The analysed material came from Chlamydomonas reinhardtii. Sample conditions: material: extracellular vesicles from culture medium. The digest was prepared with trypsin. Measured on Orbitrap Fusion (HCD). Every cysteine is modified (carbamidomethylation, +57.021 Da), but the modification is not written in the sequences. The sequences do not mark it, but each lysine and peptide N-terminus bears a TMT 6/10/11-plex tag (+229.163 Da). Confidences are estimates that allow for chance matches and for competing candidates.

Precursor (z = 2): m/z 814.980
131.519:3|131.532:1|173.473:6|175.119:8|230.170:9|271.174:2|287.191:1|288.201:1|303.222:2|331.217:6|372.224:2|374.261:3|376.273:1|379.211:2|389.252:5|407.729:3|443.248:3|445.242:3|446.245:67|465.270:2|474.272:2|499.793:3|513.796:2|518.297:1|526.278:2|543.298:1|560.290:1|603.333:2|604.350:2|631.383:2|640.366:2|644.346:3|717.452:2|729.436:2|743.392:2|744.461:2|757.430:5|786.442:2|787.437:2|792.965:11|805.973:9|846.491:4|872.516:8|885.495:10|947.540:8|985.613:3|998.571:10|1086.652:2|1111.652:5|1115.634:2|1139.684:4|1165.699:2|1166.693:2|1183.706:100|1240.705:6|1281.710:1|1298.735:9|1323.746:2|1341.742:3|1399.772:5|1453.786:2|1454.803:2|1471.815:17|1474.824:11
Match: TDPTLGALLETLR - very likely
Chemical formula: C69[13C]4H126N17[15N]O23; Monoisotopic mass: 1627.9348 Da; Bond coverage: 11 of 12; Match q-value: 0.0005; Precursor neutral mass: 1627.945 Da
Identified fragments: 175.119 -> y(1), 230.170 -> cleaved tag, 271.174 -> y(2)-NH3, 288.201 -> y(2), 303.222 -> a(1), 331.217 -> b(1), 372.224 -> y(3)-NH3, 389.252 -> y(3), 446.245 -> b(2), 518.297 -> y(4), 543.298 -> b(3), 631.383 -> y(5), 644.346 -> b(4), 729.436 -> a(5), 744.461 -> y(6), 757.430 -> b(5), 805.973 -> prec-H2O++, 872.516 -> y(8), 885.495 -> b(7), 985.613 -> y(9), 998.571 -> b(8), 1086.652 -> y(10), 1111.652 -> b(9), 1165.699 -> y(11)-H2O, 1166.693 -> y(11)-NH3, 1183.706 -> y(11), 1240.705 -> b(10), 1281.710 -> y(12)-NH3, 1298.735 -> y(12), 1323.746 -> b(11)-H2O, 1341.742 -> b(11), 1454.803 -> b(12)